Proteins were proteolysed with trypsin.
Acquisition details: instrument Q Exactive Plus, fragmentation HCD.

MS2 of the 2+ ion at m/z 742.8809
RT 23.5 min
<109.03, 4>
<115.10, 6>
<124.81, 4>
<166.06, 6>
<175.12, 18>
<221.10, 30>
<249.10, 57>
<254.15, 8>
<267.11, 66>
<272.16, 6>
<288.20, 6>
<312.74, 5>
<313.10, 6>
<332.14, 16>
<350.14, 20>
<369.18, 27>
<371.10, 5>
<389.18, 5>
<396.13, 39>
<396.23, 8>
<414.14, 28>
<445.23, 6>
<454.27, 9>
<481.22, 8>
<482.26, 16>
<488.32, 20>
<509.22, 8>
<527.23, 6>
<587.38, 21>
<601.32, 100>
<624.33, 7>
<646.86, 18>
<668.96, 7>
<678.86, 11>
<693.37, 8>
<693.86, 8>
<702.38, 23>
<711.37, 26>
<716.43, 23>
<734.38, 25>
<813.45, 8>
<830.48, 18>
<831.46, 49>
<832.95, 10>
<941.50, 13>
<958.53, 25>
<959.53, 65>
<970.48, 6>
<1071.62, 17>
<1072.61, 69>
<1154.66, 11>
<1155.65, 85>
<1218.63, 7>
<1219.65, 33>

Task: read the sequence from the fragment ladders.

The 2+ precursor at m/z 742.8809 corresponds to a neutral mass of 1483.747 Da.

y series, C-terminal residue first, counted from water plus a proton (19.018):
y1 175.12: +156.10 = R
y2 288.20: +113.08 = L/I
y4 488.32: +200.12 = a gap, perhaps L/I + S, or T + V
y5 587.38: +99.06 = V
y6 716.43: +129.05 = E
y7 830.48: +114.05 = N
y8 958.53: +128.05 = Q
y9 1071.62: +113.09 = L/I
What remains between the final y ion and the whole peptide (MH+)? 413.13 = residues left unassigned

We read the b series from the N-terminus, starting from a proton (1.007):
b2 267.11: +266.10 = a gap, perhaps E + H
b3 414.14: +147.03 = M(+15.99)
b4 527.23: +113.09 = L/I

Partial sequence: [266.10]M[Oxidation]LQNEV[200.12]LR. Read L as L or I.

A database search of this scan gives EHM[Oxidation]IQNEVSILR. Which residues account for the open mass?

266.10: EH, 266.102 by calculation
200.12: SI, 200.116 by calculation
Its calculated mass is 1483.745 Da, and the precursor gives 1483.747.

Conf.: high
Annotated peaks:
175.12  y1
249.10  b2-H2O
267.11  b2
288.20  y2
350.14  b3-CH4SO
389.18  internal M[Oxidation]IQ
396.13  b3-H2O
414.14  b3
488.32  y4
509.22  b4-H2O
527.23  b4
587.38  y5
601.32  y10-NH3++
716.43  y6
734.38  p-NH3++
813.45  y7-NH3
830.48  y7
941.50  y8-NH3
958.53  y8
1071.62  y9
1154.66  y10-CH4SO
1218.63  y10